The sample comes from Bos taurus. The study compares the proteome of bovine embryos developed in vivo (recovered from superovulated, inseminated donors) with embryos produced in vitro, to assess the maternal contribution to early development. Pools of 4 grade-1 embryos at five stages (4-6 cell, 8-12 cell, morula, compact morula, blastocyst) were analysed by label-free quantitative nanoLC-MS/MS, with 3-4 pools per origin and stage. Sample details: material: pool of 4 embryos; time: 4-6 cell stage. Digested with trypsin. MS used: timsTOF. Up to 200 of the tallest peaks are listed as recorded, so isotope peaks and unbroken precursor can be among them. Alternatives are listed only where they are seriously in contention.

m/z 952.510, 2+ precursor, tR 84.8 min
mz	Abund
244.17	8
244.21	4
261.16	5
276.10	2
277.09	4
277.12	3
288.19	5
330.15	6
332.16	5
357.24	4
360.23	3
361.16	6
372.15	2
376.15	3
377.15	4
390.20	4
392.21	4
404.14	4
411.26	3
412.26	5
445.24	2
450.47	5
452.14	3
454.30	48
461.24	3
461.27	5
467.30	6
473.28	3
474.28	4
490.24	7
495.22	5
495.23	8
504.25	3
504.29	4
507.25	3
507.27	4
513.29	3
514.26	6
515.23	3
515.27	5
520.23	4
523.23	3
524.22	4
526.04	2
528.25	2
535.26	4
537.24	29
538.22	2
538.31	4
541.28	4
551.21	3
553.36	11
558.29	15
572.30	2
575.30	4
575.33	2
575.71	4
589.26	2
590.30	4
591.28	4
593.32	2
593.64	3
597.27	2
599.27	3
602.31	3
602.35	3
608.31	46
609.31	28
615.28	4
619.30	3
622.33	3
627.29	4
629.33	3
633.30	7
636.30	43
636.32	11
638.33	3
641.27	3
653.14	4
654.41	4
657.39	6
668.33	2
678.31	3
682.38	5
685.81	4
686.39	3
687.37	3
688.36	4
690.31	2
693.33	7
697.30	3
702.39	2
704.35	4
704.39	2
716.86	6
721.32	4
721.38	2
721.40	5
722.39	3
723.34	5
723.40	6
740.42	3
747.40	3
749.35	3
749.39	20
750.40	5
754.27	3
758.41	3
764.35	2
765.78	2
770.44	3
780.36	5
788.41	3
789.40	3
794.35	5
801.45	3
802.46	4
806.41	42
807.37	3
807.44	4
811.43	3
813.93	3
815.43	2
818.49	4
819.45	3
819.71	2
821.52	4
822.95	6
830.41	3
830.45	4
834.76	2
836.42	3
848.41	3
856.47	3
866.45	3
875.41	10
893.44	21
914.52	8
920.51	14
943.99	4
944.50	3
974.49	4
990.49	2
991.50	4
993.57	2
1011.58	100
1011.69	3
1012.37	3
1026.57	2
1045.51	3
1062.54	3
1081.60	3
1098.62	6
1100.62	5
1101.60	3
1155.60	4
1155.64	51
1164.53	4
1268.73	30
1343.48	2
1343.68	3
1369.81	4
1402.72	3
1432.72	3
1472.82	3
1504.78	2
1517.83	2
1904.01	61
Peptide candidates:
#1 LFEM[Oxidation]VLGSPPYTVPLPK, very strong
Chemical formula: C91H142N18O24S
Monoisotopic mass: 1903.0165 Da
Explained intensity: 57%
Backbone bonds with an ion: 13 of 16
Protein: MICOS complex subunit MIC60 (IMMT, F1MXX0)
Species: Bos taurus
Precursor neutral mass: 1903.005 Da
Annotated peaks: 244.17 -> y2; 261.16 -> b2; 277.09 -> int. EM[Oxidation]; 277.12 -> int. FE; 357.24 -> y3; 376.15 -> int. EM[Oxidation]V; 390.20 -> b3; 454.30 -> y4; 461.24 -> int. PYTV; 537.24 -> b4; 553.36 -> y5; 558.29 -> int. PPYTV; 572.30 -> b5-CH4SO; 608.31 -> a5; 609.31 -> a5 iso1; 636.30 -> b5; 654.41 -> y6; 749.39 -> b6; 788.41 -> b7-H2O; 806.41 -> b7; 813.93 -> y15-NH3 2+; 875.41 -> b8-H2O; 893.44 -> b8; 914.52 -> y8; 920.51 -> p-CH4SO 2+; 943.99 -> p-NH3 2+; 990.49 -> b9; 993.57 -> y9-H2O; 1011.58 -> y9; 1081.60 -> y10-NH3; 1098.62 -> y10; 1155.64 -> y11; 1268.73 -> y12; 1432.72 -> b13-H2O; 1904.01 -> p